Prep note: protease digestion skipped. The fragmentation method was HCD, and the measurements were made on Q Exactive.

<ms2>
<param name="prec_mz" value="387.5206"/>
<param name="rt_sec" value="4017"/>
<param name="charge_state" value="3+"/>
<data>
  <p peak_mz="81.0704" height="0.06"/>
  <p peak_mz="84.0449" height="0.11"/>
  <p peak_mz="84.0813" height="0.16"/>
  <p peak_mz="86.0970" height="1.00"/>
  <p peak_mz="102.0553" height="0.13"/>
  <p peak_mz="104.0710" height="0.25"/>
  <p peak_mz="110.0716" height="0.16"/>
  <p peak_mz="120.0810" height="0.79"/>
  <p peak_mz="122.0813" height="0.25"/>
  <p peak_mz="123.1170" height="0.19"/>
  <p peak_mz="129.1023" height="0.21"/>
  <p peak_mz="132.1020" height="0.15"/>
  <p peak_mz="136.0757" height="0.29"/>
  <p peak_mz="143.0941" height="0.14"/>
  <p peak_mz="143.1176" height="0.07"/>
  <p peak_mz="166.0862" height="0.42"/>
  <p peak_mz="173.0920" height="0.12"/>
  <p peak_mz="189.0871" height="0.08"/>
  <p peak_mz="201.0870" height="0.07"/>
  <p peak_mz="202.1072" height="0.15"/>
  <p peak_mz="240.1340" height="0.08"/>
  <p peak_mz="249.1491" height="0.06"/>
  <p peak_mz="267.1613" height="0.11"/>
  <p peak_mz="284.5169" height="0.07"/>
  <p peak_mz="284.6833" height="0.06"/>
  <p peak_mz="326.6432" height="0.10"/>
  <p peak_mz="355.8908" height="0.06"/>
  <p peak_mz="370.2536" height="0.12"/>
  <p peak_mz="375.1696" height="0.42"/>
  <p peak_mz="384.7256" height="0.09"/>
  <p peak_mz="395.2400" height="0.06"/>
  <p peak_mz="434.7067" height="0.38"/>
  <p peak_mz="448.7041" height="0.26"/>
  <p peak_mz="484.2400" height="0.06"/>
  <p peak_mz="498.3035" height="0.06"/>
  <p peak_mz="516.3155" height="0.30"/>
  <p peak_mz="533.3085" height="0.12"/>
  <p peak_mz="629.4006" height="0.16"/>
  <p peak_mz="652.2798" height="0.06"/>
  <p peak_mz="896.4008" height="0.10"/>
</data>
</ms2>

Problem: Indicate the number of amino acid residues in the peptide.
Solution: 9 residues.

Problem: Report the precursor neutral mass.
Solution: 1159.540 Da, i.e. (m/z − 1.00728) × 3.

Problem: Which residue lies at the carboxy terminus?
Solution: The residue is phenylalanine (F).

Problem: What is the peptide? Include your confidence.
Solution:
* HDRNEPFVF, probability 0.98

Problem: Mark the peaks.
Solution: 84.0449 imm E-H2O; 102.0553 imm E; 110.0716 imm H; 120.0810 imm F; 166.0862 y1; 326.6432 b5^2; 375.1696 b6^2; 448.7041 b7^2; 652.2798 b5; 896.4008 b7

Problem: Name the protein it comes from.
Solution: Peptidyl-prolyl cis-trans isomerase FKBP5 (FKBP5, Q13451), residues 71 to 79.

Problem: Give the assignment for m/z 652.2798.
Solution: m/z: 652.2798 | Ion: b5 | Description: the first 5 residues (HDRNE), charge 1+

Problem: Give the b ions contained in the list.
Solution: b5, b6 and b7.

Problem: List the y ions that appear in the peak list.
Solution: y1.